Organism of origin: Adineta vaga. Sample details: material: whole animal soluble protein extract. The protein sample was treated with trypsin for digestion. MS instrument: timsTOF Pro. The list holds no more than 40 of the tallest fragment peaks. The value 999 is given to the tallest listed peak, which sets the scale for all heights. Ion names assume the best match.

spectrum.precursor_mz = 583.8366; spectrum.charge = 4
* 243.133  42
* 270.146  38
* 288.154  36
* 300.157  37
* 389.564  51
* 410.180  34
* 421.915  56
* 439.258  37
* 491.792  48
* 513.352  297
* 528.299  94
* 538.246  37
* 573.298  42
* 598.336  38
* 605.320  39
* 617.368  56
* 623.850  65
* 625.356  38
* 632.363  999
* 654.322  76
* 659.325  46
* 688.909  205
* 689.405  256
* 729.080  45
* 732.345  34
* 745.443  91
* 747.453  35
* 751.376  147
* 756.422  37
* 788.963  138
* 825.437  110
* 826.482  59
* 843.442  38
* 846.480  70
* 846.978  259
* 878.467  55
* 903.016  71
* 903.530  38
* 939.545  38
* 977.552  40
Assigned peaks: none
ID: unassigned
Precursor neutral mass: 2331.317 Da